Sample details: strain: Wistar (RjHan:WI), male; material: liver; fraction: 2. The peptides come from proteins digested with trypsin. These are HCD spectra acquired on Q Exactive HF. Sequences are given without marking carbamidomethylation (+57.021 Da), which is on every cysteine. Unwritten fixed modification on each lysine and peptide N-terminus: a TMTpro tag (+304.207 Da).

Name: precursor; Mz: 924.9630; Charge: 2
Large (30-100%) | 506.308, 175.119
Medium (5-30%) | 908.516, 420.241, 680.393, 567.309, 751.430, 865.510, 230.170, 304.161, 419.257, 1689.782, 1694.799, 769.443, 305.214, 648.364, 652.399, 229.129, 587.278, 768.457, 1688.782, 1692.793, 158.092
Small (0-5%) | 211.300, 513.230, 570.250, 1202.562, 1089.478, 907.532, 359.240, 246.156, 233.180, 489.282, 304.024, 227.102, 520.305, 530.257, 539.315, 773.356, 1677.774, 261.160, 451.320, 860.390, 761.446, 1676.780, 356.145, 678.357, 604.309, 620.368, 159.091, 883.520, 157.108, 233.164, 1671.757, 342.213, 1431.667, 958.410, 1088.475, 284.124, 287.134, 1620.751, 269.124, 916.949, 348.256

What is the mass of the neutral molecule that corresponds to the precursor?
Mass (neutral) 1847.911 Da, computed as (m/z − 1.00728) × 2.

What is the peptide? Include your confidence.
{"NTQINNSWGPEER": "very high, 99%"}

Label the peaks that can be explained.
157.11  y1-H2O
158.09  y1-NH3
159.09  immonium W
175.12  y1
284.12  internal-GPE
287.13  y2-NH3
304.16  y2
305.21  tag ion
356.15  internal-PEE
419.26  b1
513.23  y4-NH3
520.31  b2
530.26  y4
570.25  y5-NH3
587.28  y5
620.37  a3
648.36  b3
761.45  b4
773.36  y6
860.39  y7
1088.48  y9

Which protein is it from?
Galectin-5 (Lgals5, P47967), residues 70 to 82; the same sequence is also encoded elsewhere (other genes: 1).

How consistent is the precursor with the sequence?
The theoretical m/z is 924.9616, which gives an error of +1.5 ppm.

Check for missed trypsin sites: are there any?
It has none.

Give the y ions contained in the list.
y1, y2, y4, y5, y6, y7 and y9.